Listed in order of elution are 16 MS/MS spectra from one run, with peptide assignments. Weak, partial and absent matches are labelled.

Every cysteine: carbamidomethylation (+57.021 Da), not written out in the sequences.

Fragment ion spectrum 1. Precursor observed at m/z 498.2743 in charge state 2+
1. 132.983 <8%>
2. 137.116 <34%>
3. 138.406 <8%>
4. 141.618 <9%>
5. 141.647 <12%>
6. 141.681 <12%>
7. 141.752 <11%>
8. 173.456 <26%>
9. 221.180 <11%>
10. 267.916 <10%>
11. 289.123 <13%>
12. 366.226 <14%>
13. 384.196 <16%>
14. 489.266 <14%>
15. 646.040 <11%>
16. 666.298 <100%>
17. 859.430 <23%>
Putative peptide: K[+8.0142]GK[+8.0142]PHCSR[+10.0083] (confidence 65%)
Annotation: precursor-H2O++ at 489.27 | y5+ at 666.30 | y7+ at 859.43

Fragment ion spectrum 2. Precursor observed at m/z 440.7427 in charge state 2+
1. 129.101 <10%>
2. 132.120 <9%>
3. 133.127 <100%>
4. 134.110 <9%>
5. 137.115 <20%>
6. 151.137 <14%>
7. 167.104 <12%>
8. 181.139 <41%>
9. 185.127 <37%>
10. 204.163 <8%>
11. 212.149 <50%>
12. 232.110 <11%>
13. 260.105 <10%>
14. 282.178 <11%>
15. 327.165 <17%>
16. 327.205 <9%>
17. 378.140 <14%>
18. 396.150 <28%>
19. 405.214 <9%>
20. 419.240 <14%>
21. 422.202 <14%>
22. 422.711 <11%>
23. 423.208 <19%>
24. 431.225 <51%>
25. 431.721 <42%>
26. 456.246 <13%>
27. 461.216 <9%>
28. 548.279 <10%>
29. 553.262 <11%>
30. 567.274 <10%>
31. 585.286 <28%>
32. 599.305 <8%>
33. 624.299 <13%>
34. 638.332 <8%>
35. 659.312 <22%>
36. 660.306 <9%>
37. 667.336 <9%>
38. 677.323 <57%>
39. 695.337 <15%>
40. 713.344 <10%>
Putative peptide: AK[+4.0251]EEHMK[+4.0251] (confidence 99%)
Monoisotopic mass: 879.4724 Da; Backbone bonds with an ion: 5 of 6; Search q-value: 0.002; Protein: Nuclear speckle splicing regulatory protein 1 (NSRP1, Q9H0G5); Residues the ladder does not order: A1-K2
Annotation: y1-H2O+ at 133.13 | y1-NH3+ at 134.11 | y1+ at 151.14 | b2+ at 204.16 | y2+ at 282.18 | internal-EEH-H2O at 378.14 | internal-EEH at 396.15 | y3+ at 419.24 | y4+ at 548.28 | b5+ at 599.31 | y5-H2O+ at 659.31 | y5-NH3+ at 660.31 | y5+ at 677.32

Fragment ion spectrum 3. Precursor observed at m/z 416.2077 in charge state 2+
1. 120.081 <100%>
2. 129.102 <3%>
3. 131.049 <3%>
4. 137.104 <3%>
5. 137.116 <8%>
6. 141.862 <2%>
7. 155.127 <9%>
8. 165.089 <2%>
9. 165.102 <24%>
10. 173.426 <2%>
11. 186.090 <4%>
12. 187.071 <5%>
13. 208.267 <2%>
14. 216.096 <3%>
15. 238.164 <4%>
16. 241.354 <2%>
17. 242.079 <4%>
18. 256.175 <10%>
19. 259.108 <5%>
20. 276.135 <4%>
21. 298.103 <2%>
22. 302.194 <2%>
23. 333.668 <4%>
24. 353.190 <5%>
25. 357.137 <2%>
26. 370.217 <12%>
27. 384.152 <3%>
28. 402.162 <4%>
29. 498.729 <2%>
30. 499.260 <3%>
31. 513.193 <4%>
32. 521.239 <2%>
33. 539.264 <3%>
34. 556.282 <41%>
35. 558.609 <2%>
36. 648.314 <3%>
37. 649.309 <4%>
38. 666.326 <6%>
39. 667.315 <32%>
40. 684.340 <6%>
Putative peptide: FQGENTK[+8.0142] (confidence 99%)
Monoisotopic mass: 830.4014 Da; Backbone bonds with an ion: 6 of 6; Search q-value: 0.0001; Protein: Coiled-coil domain-containing protein 124 (CCDC124, Q96CT7); Residues the ladder does not order: none
Annotation: imm(F) at 120.08 | y1-H2O+ at 137.12 | y1+ at 155.13 | internal-GE at 187.07 | internal-NT at 216.10 | y2-H2O+ at 238.16 | y2+ at 256.18 | b2-NH3+ at 259.11 | b2+ at 276.14 | y6-H2O++ at 333.67 | y3-NH3+ at 353.19 | y3+ at 370.22 | internal-GENT at 402.16 | y4+ at 499.26 | y5+ at 556.28 | y6-H2O+ at 666.33 | y6-NH3+ at 667.32 | y6+ at 684.34

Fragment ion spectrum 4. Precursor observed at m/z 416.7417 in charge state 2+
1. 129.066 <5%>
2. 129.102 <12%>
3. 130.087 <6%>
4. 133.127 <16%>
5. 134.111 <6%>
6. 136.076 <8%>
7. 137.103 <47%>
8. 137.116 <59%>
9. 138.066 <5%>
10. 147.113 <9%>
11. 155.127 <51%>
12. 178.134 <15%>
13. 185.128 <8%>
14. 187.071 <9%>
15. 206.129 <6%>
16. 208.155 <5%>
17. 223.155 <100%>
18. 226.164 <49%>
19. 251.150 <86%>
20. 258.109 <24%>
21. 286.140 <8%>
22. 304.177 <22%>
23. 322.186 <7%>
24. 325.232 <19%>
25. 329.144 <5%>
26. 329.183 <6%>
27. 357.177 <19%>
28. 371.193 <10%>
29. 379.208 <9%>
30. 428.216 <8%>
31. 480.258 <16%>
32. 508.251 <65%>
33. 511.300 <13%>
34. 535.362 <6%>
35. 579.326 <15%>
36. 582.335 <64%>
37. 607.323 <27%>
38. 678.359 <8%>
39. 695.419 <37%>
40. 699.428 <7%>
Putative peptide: HLAGEVAK[+8.0142] (confidence 99%)
Monoisotopic mass: 831.4694 Da; Backbone bonds with an ion: 7 of 7; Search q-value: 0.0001; Protein: 26S proteasome non-ATPase regulatory subunit 2 (PSMD2, Q13200); Residues the ladder does not order: none
Annotation: internal-AG at 129.07 | y1-H2O+ at 137.12 | y1+ at 155.13 | internal-LA at 185.13 | internal-GE at 187.07 | y2-H2O+ at 208.16 | a2+ at 223.16 | y2+ at 226.16 | b2+ at 251.15 | internal-AGE at 258.11 | internal-GEV at 286.14 | b3-H2O+ at 304.18 | b3+ at 322.19 | y3+ at 325.23 | internal-AGEV at 357.18 | internal-LAGE at 371.19 | b4+ at 379.21 | a5+ at 480.26 | b5+ at 508.25 | y5+ at 511.30 | a6+ at 579.33 | y6+ at 582.34 | b6+ at 607.32 | b7+ at 678.36 | y7+ at 695.42

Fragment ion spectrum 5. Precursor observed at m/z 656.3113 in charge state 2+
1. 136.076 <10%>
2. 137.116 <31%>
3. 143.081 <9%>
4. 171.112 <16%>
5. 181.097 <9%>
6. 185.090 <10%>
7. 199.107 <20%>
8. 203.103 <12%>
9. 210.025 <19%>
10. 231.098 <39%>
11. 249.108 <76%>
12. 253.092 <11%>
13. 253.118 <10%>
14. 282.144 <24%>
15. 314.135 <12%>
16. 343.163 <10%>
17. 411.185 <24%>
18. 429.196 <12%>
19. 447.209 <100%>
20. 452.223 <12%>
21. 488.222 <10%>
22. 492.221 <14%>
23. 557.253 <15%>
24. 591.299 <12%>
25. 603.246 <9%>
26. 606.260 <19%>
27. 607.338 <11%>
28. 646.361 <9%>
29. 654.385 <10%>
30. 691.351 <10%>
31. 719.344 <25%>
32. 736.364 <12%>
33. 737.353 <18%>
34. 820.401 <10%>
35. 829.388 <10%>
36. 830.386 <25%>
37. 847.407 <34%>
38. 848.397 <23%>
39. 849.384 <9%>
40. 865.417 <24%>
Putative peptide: EEK[+8.0142]DNIQPTTE (confidence 75%)
Annotation: internal-PT-CO at 171.11 | internal-PT-H2O at 181.10 | internal-TT-H2O at 185.09 | internal-PT at 199.11 | internal-TT at 203.10 | a2+ at 231.10 | y2+ at 249.11 | internal-DNI at 343.16 | y4-H2O+ at 429.20 | y4+ at 447.21 | b4-H2O+ at 492.22 | y5-H2O+ at 557.25 | b5-H2O+ at 606.26 | b6-H2O+ at 719.34 | b6+ at 737.35 | b7-H2O+ at 847.41 | b7-NH3+ at 848.40 | b7+ at 865.42

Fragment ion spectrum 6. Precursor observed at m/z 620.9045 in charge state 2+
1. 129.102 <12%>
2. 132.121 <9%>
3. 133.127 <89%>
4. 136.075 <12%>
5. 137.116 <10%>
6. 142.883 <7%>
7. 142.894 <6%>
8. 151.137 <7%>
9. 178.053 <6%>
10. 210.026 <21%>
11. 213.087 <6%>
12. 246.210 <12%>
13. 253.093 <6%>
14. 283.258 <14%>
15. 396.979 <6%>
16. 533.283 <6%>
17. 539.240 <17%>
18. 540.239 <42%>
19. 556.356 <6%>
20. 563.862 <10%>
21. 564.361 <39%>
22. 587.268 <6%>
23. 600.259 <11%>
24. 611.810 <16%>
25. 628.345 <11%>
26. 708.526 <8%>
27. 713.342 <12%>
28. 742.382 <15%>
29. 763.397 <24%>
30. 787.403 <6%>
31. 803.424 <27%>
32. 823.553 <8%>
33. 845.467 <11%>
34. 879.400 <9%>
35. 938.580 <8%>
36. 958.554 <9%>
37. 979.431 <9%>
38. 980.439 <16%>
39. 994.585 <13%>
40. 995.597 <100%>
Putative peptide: LK[+4.0251]GDDLQAIK[+4.0251]K[+4.0251] (confidence 99%)
Monoisotopic mass: 1239.7940 Da; Backbone bonds with an ion: 8 of 10; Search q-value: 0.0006; Protein: Heterogeneous nuclear ribonucleoproteins C1/C2 (HNRNPC, P07910); Residues the ladder does not order: L6-A8
Annotation: y1-H2O+ at 133.13 | y1+ at 151.14 | b2+ at 246.21 | y2+ at 283.26 | b5+ at 533.28 | y10++ at 564.36 | y6+ at 708.53 | y7+ at 823.55 | b8+ at 845.47 | y8+ at 938.58 | b9+ at 958.55 | y9+ at 995.60

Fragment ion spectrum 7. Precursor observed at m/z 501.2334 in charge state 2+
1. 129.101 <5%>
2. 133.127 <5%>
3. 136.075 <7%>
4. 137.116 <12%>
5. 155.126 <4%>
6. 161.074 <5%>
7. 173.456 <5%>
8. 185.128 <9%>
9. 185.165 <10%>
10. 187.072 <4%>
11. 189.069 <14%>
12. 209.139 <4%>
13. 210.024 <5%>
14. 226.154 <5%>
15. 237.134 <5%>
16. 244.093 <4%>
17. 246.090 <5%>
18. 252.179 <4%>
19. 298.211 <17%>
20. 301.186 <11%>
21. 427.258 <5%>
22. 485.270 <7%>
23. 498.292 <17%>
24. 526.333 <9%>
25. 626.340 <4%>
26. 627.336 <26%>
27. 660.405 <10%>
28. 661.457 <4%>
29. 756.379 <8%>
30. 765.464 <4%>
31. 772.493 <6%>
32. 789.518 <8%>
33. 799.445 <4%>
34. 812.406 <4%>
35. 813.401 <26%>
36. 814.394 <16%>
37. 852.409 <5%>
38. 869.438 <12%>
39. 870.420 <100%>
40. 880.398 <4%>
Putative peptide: MGGEEAEIR[+10.0083] (confidence 99%)
Monoisotopic mass: 1000.4523 Da; Backbone bonds with an ion: 8 of 8; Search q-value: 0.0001; Protein: ATP-dependent RNA helicase A (DHX9, Q08211); Residues the ladder does not order: none
Annotation: a2+ at 161.07 | y1+ at 185.13 | internal-GE at 187.07 | b2+ at 189.07 | internal-GGE at 244.09 | b3+ at 246.09 | y2+ at 298.21 | y3+ at 427.26 | y4+ at 498.29 | y5+ at 627.34 | y6+ at 756.38 | y7+ at 813.40 | y8-H2O+ at 852.41 | y8+ at 870.42

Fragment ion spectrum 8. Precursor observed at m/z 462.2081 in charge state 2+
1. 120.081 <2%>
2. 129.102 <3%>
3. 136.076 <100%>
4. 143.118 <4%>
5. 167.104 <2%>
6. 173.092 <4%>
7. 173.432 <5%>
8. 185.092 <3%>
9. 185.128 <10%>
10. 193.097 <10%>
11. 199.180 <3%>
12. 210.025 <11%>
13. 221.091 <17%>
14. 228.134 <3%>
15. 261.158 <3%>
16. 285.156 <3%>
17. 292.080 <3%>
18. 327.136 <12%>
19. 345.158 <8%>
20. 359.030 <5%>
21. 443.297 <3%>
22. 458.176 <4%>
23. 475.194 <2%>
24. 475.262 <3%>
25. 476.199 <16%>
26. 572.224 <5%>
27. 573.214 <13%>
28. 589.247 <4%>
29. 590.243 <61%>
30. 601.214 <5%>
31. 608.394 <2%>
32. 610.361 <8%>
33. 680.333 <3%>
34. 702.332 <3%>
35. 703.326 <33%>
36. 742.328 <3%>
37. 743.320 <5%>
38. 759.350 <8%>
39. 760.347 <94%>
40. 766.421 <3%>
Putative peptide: YGLNMCR[+10.0083] (confidence 99%)
Monoisotopic mass: 922.4029 Da; Backbone bonds with an ion: 6 of 6; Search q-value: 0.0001; Protein: Small ribosomal subunit protein uS14 (RPS29, P62273); Residues the ladder does not order: none
Annotation: imm(Y) at 136.08 | y1+ at 185.13 | a2+ at 193.10 | b2+ at 221.09 | internal-LN at 228.13 | internal-GLN at 285.16 | internal-MC at 292.08 | y2+ at 345.16 | y3+ at 476.20 | y4-NH3+ at 573.21 | y4+ at 590.24 | y5+ at 703.33 | y6-NH3+ at 743.32 | y6+ at 760.35

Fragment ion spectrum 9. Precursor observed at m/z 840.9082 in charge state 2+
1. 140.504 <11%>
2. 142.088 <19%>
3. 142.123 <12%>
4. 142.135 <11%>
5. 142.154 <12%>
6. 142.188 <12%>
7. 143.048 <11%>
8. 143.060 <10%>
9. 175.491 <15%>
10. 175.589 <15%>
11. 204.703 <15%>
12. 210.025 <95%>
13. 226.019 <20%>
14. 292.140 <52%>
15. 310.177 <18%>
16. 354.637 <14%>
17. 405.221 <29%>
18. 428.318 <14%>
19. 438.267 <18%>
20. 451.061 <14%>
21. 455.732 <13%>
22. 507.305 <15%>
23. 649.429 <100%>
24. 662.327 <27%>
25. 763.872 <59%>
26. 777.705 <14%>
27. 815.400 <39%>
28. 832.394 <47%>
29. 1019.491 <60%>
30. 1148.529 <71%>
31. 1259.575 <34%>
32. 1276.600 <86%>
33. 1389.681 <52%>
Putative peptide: PGHLQEGFGCVVTNR[+10.0083] (confidence 90%)
Monoisotopic mass: 1679.8077 Da; Backbone bonds with an ion: 6 of 14; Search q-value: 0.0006; Protein: SERPINE1 mRNA-binding protein 1 (SERBP1, Q8NC51); Residues the ladder does not order: P1-G2, G7-F8, G9-R15
Annotation: b3+ at 292.14 | b4+ at 405.22 | b6+ at 662.33 | y13++ at 763.87 | y7+ at 815.40 | precursor-NH3++ at 832.39 | y9+ at 1019.49 | y10+ at 1148.53 | y11-NH3+ at 1259.58 | y11+ at 1276.60 | y12+ at 1389.68

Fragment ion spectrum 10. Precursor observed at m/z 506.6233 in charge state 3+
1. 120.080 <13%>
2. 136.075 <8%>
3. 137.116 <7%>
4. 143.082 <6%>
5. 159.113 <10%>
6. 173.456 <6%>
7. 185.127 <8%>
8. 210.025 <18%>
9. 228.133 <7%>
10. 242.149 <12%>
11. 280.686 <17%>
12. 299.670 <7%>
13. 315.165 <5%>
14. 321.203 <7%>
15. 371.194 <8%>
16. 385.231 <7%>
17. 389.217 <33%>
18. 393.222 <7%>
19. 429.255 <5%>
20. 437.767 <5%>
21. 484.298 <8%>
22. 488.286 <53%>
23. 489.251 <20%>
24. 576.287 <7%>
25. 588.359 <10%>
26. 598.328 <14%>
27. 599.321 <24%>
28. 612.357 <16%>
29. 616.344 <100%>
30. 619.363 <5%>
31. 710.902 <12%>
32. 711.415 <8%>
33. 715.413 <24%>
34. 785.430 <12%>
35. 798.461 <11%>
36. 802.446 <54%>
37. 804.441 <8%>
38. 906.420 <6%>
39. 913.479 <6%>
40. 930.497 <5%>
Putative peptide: PSK[+8.0142]GPLQSVQVFGR[+10.0083] (confidence 99%)
Monoisotopic mass: 1516.8481 Da; Backbone bonds with an ion: 10 of 13; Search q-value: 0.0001; Protein: Small ribosomal subunit protein uS9 (RPS16, P62249); Residues the ladder does not order: S2-K3, G4-L6
Annotation: imm(F) at 120.08 | y1+ at 185.13 | internal-VQ at 228.13 | y2+ at 242.15 | internal-QSV at 315.17 | b3+ at 321.20 | y3+ at 389.22 | b8-H2O++ at 393.22 | y4+ at 488.29 | b6+ at 588.36 | y5-NH3+ at 599.32 | y5+ at 616.34 | y13++ at 710.90 | y6+ at 715.41 | y7+ at 802.45 | y8-NH3+ at 913.48 | y8+ at 930.50

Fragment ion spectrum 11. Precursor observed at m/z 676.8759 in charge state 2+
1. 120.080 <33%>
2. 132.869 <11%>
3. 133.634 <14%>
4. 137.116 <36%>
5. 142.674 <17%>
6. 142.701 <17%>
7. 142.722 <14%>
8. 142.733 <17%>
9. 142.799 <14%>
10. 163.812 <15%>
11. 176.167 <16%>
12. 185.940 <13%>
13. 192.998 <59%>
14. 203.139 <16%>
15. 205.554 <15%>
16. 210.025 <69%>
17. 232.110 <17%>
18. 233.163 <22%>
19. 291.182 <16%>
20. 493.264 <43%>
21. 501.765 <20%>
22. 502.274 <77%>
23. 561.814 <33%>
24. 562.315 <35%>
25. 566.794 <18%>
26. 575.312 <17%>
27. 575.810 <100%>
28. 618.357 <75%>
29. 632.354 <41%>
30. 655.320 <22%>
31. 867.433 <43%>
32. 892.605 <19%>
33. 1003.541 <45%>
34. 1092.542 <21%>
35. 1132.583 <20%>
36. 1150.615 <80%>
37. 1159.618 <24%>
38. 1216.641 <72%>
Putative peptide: K[+8.0142]GGFNR[+10.0083]PLDFIA (confidence 85%)
Monoisotopic mass: 1351.7367 Da; Backbone bonds with an ion: 5 of 11; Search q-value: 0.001; Protein: U4/U6.U5 small nuclear ribonucleoprotein 27 kDa protein (SNRNP27, Q8WVK2); Residues the ladder does not order: G3-D9
Annotation: imm(F) at 120.08 | y2+ at 203.14 | b9-H2O++ at 493.26 | b9++ at 502.27 | b10-H2O++ at 566.79 | b10++ at 575.81 | b11++ at 632.35 | b9+ at 1003.54 | b10-H2O+ at 1132.58 | b10+ at 1150.62 | y10+ at 1159.62 | y11+ at 1216.64

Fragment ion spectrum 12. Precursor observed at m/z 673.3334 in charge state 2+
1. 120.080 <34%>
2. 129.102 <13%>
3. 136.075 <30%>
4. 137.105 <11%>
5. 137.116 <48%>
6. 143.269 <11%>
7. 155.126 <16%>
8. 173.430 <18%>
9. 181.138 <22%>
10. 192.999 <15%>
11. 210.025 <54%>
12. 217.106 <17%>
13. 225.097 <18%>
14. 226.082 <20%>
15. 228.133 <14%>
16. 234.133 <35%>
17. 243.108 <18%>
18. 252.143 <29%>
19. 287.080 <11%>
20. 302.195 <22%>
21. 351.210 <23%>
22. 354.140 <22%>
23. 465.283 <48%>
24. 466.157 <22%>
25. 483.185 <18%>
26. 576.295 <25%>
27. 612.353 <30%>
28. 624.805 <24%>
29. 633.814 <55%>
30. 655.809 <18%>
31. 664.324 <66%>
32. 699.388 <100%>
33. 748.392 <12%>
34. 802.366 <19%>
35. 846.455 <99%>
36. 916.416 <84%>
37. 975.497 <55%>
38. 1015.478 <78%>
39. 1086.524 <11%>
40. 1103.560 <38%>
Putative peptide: QNQEFSFGNLR[+6.0201] (confidence 99%)
Monoisotopic mass: 1344.6518 Da; Backbone bonds with an ion: 7 of 10; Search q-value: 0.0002; Protein: CWF19-like protein 2 (CWF19L2, Q2TBE0); Residues the ladder does not order: Q1-N2, G8-L10
Annotation: imm(F) at 120.08 | y1+ at 181.14 | b2-H2O+ at 225.10 | b2-NH3+ at 226.08 | internal-NL at 228.13 | b2+ at 243.11 | b3-NH3+ at 354.14 | y4+ at 465.28 | b4-NH3+ at 483.19 | y5+ at 612.35 | precursor-H2O++ at 664.32 | y6+ at 699.39 | y7+ at 846.46 | y8+ at 975.50 | y9-NH3+ at 1086.52 | y9+ at 1103.56

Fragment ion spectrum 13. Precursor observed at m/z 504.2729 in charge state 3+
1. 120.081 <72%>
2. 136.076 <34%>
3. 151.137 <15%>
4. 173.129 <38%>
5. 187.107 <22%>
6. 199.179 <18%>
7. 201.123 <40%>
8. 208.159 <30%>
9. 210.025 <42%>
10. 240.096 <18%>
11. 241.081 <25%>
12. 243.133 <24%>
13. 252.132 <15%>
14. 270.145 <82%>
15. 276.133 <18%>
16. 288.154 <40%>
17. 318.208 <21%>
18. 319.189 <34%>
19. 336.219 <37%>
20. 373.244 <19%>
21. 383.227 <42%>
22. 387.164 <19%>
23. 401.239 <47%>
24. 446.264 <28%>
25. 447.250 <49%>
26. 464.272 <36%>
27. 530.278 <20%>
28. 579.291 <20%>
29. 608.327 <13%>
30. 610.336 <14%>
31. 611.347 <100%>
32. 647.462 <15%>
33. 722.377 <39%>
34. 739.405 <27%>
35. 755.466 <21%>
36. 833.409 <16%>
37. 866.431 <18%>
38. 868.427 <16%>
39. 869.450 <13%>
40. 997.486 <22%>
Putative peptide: ISSLLEEQFQQGK[+4.0251] (confidence 99%)
Monoisotopic mass: 1509.7977 Da; Backbone bonds with an ion: 10 of 12; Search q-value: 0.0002; Protein: Small ribosomal subunit protein eS8 (RPS8, P62241); Residues the ladder does not order: I1-S2
Annotation: imm(F) at 120.08 | y1+ at 151.14 | a2+ at 173.13 | b2+ at 201.12 | y2+ at 208.16 | internal-LE at 243.13 | b3-H2O+ at 270.15 | internal-QF at 276.13 | b3+ at 288.15 | y3-H2O+ at 318.21 | y3-NH3+ at 319.19 | y3+ at 336.22 | a4+ at 373.24 | b4-H2O+ at 383.23 | b4+ at 401.24 | y4-H2O+ at 446.26 | y4-NH3+ at 447.25 | y4+ at 464.27 | y5+ at 611.35 | y6-NH3+ at 722.38 | y6+ at 739.41 | y8+ at 997.49

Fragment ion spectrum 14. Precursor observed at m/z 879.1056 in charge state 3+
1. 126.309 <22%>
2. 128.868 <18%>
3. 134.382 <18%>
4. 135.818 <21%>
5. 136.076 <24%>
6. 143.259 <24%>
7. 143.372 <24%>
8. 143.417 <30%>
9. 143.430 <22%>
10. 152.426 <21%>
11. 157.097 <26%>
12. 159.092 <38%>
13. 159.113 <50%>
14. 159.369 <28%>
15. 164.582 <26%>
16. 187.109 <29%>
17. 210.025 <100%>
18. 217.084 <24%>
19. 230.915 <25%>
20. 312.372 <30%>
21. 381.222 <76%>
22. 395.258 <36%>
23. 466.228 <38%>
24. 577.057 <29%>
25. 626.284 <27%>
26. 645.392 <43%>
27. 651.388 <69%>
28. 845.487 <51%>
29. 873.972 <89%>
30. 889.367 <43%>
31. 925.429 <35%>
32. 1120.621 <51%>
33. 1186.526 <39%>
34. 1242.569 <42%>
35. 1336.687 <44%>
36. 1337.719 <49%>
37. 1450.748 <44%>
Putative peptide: VGAGDTSDWPTVLSESSTTVAGK[+8.0142]PEK[+8.0142] (confidence 90%)
Monoisotopic mass: 2634.2996 Da; Backbone bonds with an ion: 7 of 25; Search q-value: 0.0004; Protein: Spindlin interactor and repressor of chromatin-binding protein (SPINDOC, Q9BUA3); Residues the ladder does not order: V1-G2, A3-W9, P10-V12, S14-E15, S16-V20, A21-K23, P24-K26
Annotation: b2+ at 157.10 | imm(W) at 159.09 | y3+ at 381.22 | y6+ at 645.39 | y17++ at 873.97 | b9+ at 889.37 | y11+ at 1120.62 | b12+ at 1186.53 | y13+ at 1336.69

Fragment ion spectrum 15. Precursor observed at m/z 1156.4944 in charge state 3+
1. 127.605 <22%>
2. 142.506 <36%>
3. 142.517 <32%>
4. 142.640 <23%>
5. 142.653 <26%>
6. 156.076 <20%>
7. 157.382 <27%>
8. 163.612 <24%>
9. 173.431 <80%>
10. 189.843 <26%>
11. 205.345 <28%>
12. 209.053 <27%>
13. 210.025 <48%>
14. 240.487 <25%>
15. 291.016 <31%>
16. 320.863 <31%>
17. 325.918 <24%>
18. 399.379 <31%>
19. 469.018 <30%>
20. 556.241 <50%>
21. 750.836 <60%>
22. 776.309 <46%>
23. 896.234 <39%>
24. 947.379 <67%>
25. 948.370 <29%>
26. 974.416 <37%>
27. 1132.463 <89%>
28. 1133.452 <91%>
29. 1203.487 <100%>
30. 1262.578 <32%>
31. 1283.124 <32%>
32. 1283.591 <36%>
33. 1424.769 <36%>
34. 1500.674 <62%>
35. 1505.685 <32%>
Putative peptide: TEDSIR[+10.0083]DYEDGMEVDTTPTVAGQFEDADVDH (confidence 60%)
Annotation: y1+ at 156.08 | y5+ at 556.24 | y14++ at 750.84 | b13++ at 776.31 | y8+ at 947.38 | y10+ at 1132.46 | y11+ at 1203.49 | y14+ at 1500.67

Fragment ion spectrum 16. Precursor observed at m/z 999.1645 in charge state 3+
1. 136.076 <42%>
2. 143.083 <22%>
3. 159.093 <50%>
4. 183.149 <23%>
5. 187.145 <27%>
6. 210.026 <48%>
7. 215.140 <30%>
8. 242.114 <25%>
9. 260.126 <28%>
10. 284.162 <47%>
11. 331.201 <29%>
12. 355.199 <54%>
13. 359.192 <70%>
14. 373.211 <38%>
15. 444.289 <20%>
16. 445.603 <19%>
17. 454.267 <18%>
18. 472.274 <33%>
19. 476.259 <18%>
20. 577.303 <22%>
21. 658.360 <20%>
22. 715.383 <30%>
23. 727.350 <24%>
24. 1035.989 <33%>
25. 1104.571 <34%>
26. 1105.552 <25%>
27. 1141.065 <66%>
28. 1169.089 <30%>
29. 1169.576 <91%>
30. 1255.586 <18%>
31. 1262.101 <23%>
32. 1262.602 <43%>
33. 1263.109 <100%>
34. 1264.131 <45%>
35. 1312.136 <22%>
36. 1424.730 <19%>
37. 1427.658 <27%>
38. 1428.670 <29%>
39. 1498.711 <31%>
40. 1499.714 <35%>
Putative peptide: ITSAVWGPLGECIIAGHESGELNQYSAK[+8.0142] (confidence 90%)
Monoisotopic mass: 2994.4637 Da; Backbone bonds with an ion: 9 of 27; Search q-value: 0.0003; Protein: Eukaryotic translation initiation factor 3 subunit I (EIF3I, Q13347); Residues the ladder does not order: I1-T2, S3-A4, P8-L9, G10-I14, G16-Q24, Y25-K28
Annotation: imm(Y) at 136.08 | imm(W) at 159.09 | a2+ at 187.15 | b2+ at 215.14 | internal-TSA-H2O at 242.11 | internal-TSA at 260.13 | b3-H2O+ at 284.16 | b4-H2O+ at 355.20 | internal-TSAV at 359.19 | b4+ at 373.21 | b5-H2O+ at 454.27 | b5+ at 472.27 | y4+ at 476.26 | b6+ at 658.36 | b7+ at 715.38 | y19++ at 1035.99 | y21++ at 1141.07 | y22++ at 1169.58 | y23++ at 1262.60 | y23++ isotope at 1263.11 | y24++ at 1312.14 | y13+ at 1427.66 | y13+ isotope at 1428.67 | y14+ at 1498.71 | y14+ isotope at 1499.71

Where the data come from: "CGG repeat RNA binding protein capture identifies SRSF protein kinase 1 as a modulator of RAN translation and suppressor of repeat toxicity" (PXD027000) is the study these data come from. This sample is of Homo sapiens origin. The study captures proteins bound to CGG repeat RNA inside cells to find regulators of repeat-associated non-AUG (RAN) translation in FXTAS. HEK293T cells were SILAC-labelled, with light cells expressing a PP7-tagged AUG-nLuc control RNA, medium cells a CGG100 repeat RNA and heavy cells a GGGGCC70 repeat RNA. Tagged RNAs were pulled down via FLAG-tagged PP7 coat protein under basal conditions or after thapsigargin-induced stress, in two independent experiments. Experimental condition: strain: HEK293T; material: cells; extract: FLAG pull-down of PP7-tagged RNA. Protease for the digest: trypsin. Which instrument and fragmentation? Orbitrap Fusion and HCD.